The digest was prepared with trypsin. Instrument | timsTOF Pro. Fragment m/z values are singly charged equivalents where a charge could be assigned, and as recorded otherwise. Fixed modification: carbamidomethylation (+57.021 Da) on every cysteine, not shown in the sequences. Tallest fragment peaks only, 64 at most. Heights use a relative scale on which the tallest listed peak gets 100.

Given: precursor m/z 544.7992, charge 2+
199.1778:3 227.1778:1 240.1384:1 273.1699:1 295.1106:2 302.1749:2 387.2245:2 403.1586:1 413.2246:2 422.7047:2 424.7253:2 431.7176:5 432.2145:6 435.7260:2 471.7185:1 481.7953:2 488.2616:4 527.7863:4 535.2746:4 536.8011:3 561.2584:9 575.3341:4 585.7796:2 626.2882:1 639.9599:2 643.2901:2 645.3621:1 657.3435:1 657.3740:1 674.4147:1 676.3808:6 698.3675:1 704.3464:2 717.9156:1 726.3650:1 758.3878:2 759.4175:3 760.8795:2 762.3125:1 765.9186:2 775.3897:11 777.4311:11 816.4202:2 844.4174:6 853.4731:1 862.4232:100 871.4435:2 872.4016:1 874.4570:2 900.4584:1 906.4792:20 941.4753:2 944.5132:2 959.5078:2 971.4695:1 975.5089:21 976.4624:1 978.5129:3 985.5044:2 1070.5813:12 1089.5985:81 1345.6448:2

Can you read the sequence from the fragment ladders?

A neutral mass of 1087.584 Da follows from the precursor at m/z 544.7992 with charge 2+.

Reading the y ions from the C-terminus, with water plus a proton (19.018) as the start:
y(n) 432.2145: +413.1967 = an open gap
y(n) 561.2584: +129.0439 = E
y(n) 775.3897: +214.1313 = a gap, perhaps L/I + T
y(n) 862.4232: +87.0335 = S
y(n) 975.5089: +113.0857 = L/I
Step from the last y ion to MH+: 113.08 = L/I

Beginning at a proton (1.007), read the b ions from the N-terminus:
b2 227.1778: +226.1705 = a mass that would fit L/I + L/I
b(n) 657.3740: +430.1962 = an open gap
Final b -> MH+ less water: 413.21 = an open gap

Reading, N- to C-terminus: LLS(214.1313 Da)E(413.1967 Da) (unresolved stretches are given as masses). Each L may be isoleucine.

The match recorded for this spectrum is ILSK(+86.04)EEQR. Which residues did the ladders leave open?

K(+86.04) weighs 214.132, for the gap of 214.1313.
EQR weighs 413.202, for the gap of 413.1967.
Whole peptide: calculated 1087.587 Da, measured 1087.584.

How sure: fairly high
Assignments: 432.2145 is y3+; 561.2584 is y4+; 775.3897 is y5+; 862.4232 is y6+; 431.7176 is y6++; 975.5089 is y7+; 488.2616 is y7++; 227.1778 is b2+; 657.3740 is b5+; 844.4174 is y6-H2O+; 422.7047 is y6-H2O++; 199.1778 is a2+